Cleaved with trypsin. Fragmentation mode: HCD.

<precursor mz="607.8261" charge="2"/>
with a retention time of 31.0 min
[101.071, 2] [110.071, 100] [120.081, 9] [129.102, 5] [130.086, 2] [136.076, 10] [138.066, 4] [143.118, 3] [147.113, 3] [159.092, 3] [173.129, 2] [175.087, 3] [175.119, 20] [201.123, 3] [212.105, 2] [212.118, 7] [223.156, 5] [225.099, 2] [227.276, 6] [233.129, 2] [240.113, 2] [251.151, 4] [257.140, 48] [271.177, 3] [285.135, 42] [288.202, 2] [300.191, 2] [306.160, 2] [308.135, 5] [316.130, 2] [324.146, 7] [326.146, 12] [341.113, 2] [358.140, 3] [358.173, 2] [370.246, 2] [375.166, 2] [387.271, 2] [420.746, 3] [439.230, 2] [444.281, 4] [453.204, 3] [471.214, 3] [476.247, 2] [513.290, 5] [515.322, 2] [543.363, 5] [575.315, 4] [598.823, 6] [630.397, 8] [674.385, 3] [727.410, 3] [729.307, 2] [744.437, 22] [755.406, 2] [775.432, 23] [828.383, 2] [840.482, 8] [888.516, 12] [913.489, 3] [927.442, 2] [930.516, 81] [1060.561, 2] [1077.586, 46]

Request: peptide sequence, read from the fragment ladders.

At charge 2+, a precursor m/z of 607.8261 gives a neutral mass of 1213.638 Da.

The y ladder begins at 19.018 (water plus a proton) and is read from the C-terminus:
y1 175.119: +156.101 = R
y2 288.202: +113.083 = L/I
y3 387.271: +99.069 = V
y(n) 543.363: +156.092 = a gap (could be R, or G + V, in either order)
y(n) 630.397: +87.034 = S
y(n) 744.437: +114.040 = N
y(n) 930.516: +186.079 = W
y(n) 1077.586: +147.070 = F
Step from the last y ion to MH+: 137.06 = H

b series from the N-terminal end, starting value H+ (1.007):
b2 285.135: +284.128 = a gap (could be F + H, in either order)
b3 471.214: +186.079 = W
b(n) 729.307: +258.093 = perhaps E + E
b(n) 828.383: +99.076 = V
b(n) 927.442: +99.059 = V
Difference between MH+ less water and the last b ion: 269.19 = a gap (could be L/I + R, in either order)

Between the cleavages of b 729.307 and y 543.363, by the precursor mass: 57.02 = G

We match the spectrum to HFWNSGVVIR, calculated mass 1213.636 Da. The steps do not tell L from I, so the letters chosen there are not shown by the ladders.

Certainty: firm, 99%
Peak labels: 110.071 -> Imm-H, 120.081 -> Imm-F, 159.092 -> Imm-W, 175.119 -> y1, 257.140 -> a2, 271.177 -> y2-NH3, 285.135 -> b2, 288.202 -> y2, 358.173 -> int NSGV, 370.246 -> y3-NH3, 387.271 -> y3, 453.204 -> b3-H2O, 471.214 -> b3, 543.363 -> y5, 598.823 -> precursor-H2O++, 630.397 -> y6, 727.410 -> y7-NH3, 729.307 -> b6, 744.437 -> y7, 828.383 -> b7, 913.489 -> y8-NH3, 927.442 -> b8, 930.516 -> y8, 1060.561 -> y9-NH3, 1077.586 -> y9